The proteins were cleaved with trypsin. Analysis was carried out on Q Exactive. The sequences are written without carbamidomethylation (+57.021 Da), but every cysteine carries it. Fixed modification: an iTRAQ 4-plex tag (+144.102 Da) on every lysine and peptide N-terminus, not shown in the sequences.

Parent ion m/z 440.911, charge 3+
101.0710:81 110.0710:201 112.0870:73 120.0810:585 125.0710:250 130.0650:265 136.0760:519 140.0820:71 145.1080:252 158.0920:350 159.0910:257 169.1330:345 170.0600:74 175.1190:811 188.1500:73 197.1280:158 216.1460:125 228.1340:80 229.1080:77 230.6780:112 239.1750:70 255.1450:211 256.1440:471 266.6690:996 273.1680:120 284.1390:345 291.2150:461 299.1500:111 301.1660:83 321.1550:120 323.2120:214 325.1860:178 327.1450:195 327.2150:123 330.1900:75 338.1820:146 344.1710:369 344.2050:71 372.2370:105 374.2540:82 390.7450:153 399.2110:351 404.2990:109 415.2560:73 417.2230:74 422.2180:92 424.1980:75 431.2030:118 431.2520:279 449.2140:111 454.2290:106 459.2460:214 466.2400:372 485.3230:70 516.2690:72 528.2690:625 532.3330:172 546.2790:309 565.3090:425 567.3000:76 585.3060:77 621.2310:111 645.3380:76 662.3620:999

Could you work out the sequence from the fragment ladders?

Converting the precursor at m/z 440.911 (3+) to neutral mass gives 1319.711 Da.

Series: y; read from: C-terminus; start: water plus a proton (19.018):
y1 175.1190: +156.1012 = R
y2 338.1820: +163.0630 = Y
y3 466.2400: +128.0580 = Q
y4 565.3090: +99.0690 = V
y5 662.3620: +97.0530 = P
Mass difference, last y ion to MH+: 658.36 = residues not identified by this step

We read the b series from the N-terminus, starting from a proton (1.007):
b1 216.1460: +215.1387 = A with the terminal +144.10
b2 273.1680: +57.0220 = G
b3 459.2460: +186.0780 = W
b4 546.2790: +87.0330 = S

From b 546.2790, y 662.3620 and the neutral mass: 113.08 = L/I

The spectrum matches AGWSLPVQYR, whose calculated mass is 1319.711 Da. Caveat: nothing in these steps tells L from I.

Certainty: 99%
Marked peaks: 662.3620 [y5], 175.1190 [y1], 528.2690 [b4-H2O], 136.0760 [imm(Y)], 565.3090 [y4], 466.2400 [y3], 158.0920 [y1-NH3], 169.1330 [internal PV-CO], 546.2790 [b4], 431.2520 [a3], 159.0910 [imm(W)], 145.1080 [intact tag], 459.2460 [b3], 325.1860 [internal PVQ], 197.1280 [internal PV], 338.1820 [y2], 216.1460 [b1], 273.1680 [b2], 321.1550 [y2-NH3], 449.2140 [y3-NH3], 101.0710 [imm(Q)], 228.1340 [internal VQ], 645.3380 [y5-NH3], 188.1500 [a1], 112.0870 [imm(R-NH3)], 516.2690 [y8-NH3²⁺]